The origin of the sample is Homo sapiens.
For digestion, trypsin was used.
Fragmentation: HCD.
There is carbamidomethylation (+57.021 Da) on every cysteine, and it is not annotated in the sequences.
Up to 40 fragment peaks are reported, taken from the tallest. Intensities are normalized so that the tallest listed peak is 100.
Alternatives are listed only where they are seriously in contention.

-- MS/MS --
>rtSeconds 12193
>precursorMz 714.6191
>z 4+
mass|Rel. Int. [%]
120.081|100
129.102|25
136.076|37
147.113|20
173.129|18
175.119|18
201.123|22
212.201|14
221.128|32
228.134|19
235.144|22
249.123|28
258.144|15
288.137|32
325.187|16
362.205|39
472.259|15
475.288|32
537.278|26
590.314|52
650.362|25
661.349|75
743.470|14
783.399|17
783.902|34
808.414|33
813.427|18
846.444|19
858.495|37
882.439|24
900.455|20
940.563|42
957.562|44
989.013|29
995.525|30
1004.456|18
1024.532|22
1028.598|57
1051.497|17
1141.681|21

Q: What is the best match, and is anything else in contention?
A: (+43.01)-ALTAHLYSLLQTQHALGDAFADLSQK, 0.99

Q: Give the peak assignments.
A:
| m/z | ion |
|---|---|
| 120.081 | imm F |
| 661.349 | y6 |
| 590.314 | y5 |
| 362.205 | y3 |
| 136.076 | imm Y |
| 808.414 | y7 |
| 475.288 | y4 |
| 995.525 | b9-H2O |
| 989.013 | b18 2+ |
| 537.278 | b5 |
| 129.102 | y1-H2O |
| 650.362 | b6 |
| 882.439 | b8-H2O |
| 201.123 | internal SL |
| 1024.532 | b19 2+ |
| 900.455 | b8 |
| 147.113 | y1 |
| 846.444 | b15 2+ |
| 228.134 | b2 |
| 813.427 | b7 |
| 173.129 | internal SL-CO |
| 1051.497 | y10 |
| 258.144 | y2-NH3 |